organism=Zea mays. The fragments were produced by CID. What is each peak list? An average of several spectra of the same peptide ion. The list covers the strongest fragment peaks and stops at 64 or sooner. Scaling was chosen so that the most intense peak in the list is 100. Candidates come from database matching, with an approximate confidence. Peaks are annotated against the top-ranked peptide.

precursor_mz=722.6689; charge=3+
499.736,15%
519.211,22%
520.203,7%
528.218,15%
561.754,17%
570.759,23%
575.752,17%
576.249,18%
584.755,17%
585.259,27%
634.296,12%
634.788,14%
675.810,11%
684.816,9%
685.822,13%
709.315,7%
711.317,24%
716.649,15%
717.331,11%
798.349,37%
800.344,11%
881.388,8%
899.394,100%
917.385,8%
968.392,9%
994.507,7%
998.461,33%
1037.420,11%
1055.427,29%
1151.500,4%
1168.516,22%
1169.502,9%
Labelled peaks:
y8^2 499.74
b11-H2O^2 519.21
b11^2 528.22
b12-H2O^2 575.75
b12-NH3^2 576.25
b12^2 584.76
b13^2 634.30
b13^2+i 634.79
b14-H2O^2 675.81
b14^2 684.82
b7 709.32
y5 711.32
prec-H2O^3 716.65
y6 798.35
y7-H2O 881.39
y7 899.39
b18^2 917.39
b10 968.39
y8 998.46
b11-H2O 1037.42
b11 1055.43
b12 1168.52
b12+i 1169.50
Interpretation: VGESHQAGSDSLVTSC[+57.0215]AFWK (90%)
Mods: carbamidomethylation on C16 | Calculated monoisotopic mass: 2164.9848 Da | Bond coverage: 8 of 19